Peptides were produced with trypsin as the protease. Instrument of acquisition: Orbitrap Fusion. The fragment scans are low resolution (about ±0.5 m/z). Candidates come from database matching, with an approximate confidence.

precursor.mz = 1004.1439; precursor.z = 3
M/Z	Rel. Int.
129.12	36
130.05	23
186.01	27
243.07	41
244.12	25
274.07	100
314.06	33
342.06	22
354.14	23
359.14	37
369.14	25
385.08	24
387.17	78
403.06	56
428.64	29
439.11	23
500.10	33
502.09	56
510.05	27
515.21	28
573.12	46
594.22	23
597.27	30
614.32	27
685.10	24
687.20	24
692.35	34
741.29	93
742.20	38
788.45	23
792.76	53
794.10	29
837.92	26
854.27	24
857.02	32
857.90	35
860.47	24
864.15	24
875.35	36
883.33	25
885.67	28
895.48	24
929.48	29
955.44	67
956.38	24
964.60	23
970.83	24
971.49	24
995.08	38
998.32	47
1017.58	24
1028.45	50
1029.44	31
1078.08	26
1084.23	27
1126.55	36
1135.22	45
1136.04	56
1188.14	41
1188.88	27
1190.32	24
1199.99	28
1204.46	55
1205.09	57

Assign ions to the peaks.
515.21 [y4], 1084.23 [y8], 792.76 [y13++], 857.02 [y14++ +K], 970.83 [y16++ +LD], 1028.45 [y17++ +D], 1078.08 [y18++ +V], 1135.22 [y19++ +N], 837.92 [y21+++ +NQ], 274.07 [b3 +SGE], 387.17 [b4 +L], 500.10 [b5 +I], 955.44 [b9], 129.12 [y1-H2O], 369.14 [b4-H2O], 597.27 [b6-NH3 or y5-NH3], 614.32 [y5 or b6], 998.32 [parent-H2O+++], 956.38 [b9 13C]

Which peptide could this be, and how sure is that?
  SGELINQNVDLDKPGFAQFYC[Carbamidomethyl]VHC[Carbamidomethyl]AK [99%]

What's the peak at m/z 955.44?
The ion at m/z 955.44 is b9, corresponding to the first 9 residues (SGELINQNV), charge 1+.

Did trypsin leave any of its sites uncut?
It has none.

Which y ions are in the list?
y4, y8, y13, y14, y16, y17, y18, y19 and y21.

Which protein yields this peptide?
Zinc finger protein 593 homolog (CG3224, Q9W3Y0, Drosophila melanogaster), residues 41 to 66.